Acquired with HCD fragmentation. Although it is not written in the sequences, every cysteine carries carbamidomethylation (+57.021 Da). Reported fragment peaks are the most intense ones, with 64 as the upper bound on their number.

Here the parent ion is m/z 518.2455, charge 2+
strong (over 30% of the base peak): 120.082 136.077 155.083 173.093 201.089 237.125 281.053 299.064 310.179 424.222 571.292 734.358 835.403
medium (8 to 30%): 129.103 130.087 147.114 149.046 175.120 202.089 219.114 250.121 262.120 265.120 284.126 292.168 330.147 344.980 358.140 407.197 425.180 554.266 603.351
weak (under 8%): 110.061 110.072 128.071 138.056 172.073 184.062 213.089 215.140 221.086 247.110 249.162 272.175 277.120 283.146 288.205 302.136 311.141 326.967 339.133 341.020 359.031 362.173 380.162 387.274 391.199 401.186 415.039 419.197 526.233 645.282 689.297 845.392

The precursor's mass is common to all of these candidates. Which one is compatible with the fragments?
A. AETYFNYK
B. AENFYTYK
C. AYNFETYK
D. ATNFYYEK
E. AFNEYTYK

Candidate A, AETYFNYK.

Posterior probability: 99%
Fragment matches:
  173.09 a2
  571.29 y4
  201.09 b2
  136.08 immonium Y
  310.18 y2
  237.13 int. TY-CO
  835.40 y6
  424.22 y3
  734.36 y5
  120.08 immonium F
  262.12 int. FN
  129.10 y1-H2O
  407.20 y3-NH3
  147.11 y1
  130.09 y1-NH3
  265.12 int. TY
  554.27 y4-NH3
  284.13 b3-H2O
  292.17 y2-H2O
  283.15 int. YF-CO
  311.14 int. YF
  247.11 int. TY-H2O
  302.14 b3
  526.23 int. TYFN